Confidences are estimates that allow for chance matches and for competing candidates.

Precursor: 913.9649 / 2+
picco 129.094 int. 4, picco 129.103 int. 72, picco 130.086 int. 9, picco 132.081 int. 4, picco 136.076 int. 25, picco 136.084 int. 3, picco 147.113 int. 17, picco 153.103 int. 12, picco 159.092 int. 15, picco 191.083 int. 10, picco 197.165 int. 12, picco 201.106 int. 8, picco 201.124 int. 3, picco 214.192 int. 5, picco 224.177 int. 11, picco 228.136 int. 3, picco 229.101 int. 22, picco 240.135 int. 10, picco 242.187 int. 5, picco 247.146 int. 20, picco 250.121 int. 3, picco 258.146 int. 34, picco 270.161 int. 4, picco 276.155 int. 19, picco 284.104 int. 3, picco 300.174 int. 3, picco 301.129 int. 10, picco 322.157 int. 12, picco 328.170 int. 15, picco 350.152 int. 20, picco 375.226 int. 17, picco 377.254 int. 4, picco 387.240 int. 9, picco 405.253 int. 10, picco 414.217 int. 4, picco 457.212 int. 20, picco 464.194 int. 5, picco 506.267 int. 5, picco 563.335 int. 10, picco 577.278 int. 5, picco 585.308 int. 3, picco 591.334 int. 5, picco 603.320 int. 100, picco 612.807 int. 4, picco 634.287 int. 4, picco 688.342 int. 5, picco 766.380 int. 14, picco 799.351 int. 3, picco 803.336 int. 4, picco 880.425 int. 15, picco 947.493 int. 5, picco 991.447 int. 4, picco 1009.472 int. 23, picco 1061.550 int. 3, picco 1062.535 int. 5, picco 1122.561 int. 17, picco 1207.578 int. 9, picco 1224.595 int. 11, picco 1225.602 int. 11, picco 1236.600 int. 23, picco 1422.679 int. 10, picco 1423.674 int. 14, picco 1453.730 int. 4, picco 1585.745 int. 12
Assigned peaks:
- y1 +K, 147.113
- y2 +E, 276.155
- y3 +V, 375.226
- y4 +M, 506.267
- y5 +P, 603.320
- y6 +Y, 766.380
- y7 +N, 880.425
- y8 +E, 1009.472
- y9 +L, 1122.561
- y10 +N, 1236.600
- y11 +W, 1422.679
- y12 +Y, 1585.745
- b2 +KI, 242.187
- b3 +Y, 405.253
- b4 +W, 591.334
- b7 +NLE, 947.493
- b8 +N, 1061.550
- b9 +Y, 1224.595
- b9^2+, 612.807
- y1-H2O, 129.103
- y1-NH3, 130.086
- y2-H2O, 258.146
- y5-H2O, 585.308
- y8-H2O, 991.447
- b2-H2O, 224.177
- b3-H2O, 387.240
- b5-NH3, 688.342
- b9-NH3, 1207.578
- a2, 214.192
- a3, 377.254
- a4, 563.335
- internal PM-CO, 201.106
- internal NL, 228.136
- internal PM, 229.101
- internal WN, 301.129
- internal YW-CO, 322.157
- internal PMV, 328.170
- internal YW, 350.152
- internal WNL, 414.217
- internal PMVE, 457.212
- internal YWN, 464.194
- internal IYWN, 577.278
- Y immonium, 136.076
- W immonium, 159.092
- b9 13C, 1225.602
- y11 13C, 1423.674
Best candidate: KIYWNLENYPMVEK
Match confidence: secure
Modifications: none
Calculated mass: 1825.9073 Da
Error: +4.4 ppm
Bond coverage: 12 of 13
Residues whose order the peaks leave open: K1-I2

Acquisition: The biological source of the sample is Homo sapiens. Precursor fragmentation: HCD.